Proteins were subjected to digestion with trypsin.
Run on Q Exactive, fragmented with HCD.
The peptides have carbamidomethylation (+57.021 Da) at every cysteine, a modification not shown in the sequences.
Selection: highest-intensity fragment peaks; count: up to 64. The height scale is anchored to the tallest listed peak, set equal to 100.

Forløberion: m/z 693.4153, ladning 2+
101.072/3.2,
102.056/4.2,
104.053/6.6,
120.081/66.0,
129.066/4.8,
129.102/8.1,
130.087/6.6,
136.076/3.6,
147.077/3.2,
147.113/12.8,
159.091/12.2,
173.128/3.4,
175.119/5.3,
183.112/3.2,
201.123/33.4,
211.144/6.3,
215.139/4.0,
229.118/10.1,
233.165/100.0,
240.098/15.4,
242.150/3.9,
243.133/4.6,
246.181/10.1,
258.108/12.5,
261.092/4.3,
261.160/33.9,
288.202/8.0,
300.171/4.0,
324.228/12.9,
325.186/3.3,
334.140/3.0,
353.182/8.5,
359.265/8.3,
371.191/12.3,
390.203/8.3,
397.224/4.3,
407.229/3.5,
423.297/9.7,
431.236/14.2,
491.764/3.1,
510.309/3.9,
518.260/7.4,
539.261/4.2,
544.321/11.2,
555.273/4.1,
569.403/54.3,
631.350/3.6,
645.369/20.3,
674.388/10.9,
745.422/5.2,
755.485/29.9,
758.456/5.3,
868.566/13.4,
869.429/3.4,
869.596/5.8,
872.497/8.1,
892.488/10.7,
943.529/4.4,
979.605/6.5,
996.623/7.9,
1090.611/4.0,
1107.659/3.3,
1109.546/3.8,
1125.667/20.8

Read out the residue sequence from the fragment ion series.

Charge 2+ and m/z 693.4153 put the neutral mass of the precursor at 1384.816 Da.

y ions, from the C-terminus, starting at water plus a proton (19.018):
y1 147.113: +128.095 = K
y2 246.181: +99.068 = V
y3 359.265: +113.084 = L/I
y5 569.403: +210.138 = a gap that could be L/I + P
y6 755.485: +186.082 = W
y7 868.566: +113.081 = L/I
y8 996.623: +128.057 = Q
y9 1125.667: +129.044 = E
Interval from the last y ion to the full peptide (MH+): 260.16 = a gap that could be F + L/I

b ladder as read from the N-terminus, with a proton (1.007) as the base:
b2 261.160: +260.153 = a gap that could be F + L/I
b3 390.203: +129.043 = E
b4 518.260: +128.057 = Q
b5 631.350: +113.090 = L/I

The steps fix {260.153}EQLW{210.138}LVK, where a mass stands for residues that they leave open. L is written for L/I.

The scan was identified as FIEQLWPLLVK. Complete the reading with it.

FI weighs 260.152, for the gap of 260.153.
PL weighs 210.137, for the gap of 210.138.
Total: 1384.812 Da calculated, 1384.816 Da from the precursor.

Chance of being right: 99%
Peak labels: 147.113 is y1, 246.181 is y2, 359.265 is y3, 569.403 is y5, 755.485 is y6, 868.566 is y7, 996.623 is y8, 1125.667 is y9, 261.160 is b2, 390.203 is b3, 518.260 is b4, 631.350 is b5, 129.102 is y1-H2O, 130.087 is y1-NH3, 979.605 is y8-NH3, 1107.659 is y9-H2O, 233.165 is a2, 211.144 is internal PL, 215.139 is internal IE-CO, 240.098 is internal EQ-H2O, 242.150 is internal QL, 243.133 is internal IE, 258.108 is internal EQ, 300.171 is internal LW, 324.228 is internal PLL, 353.182 is internal IEQ-H2O, 371.191 is internal IEQ, 397.224 is internal LWP, 423.297 is internal PLLV, 510.309 is internal LWPL, 101.072 is immonium Q, 102.056 is immonium E, 120.081 is immonium F, 159.091 is immonium W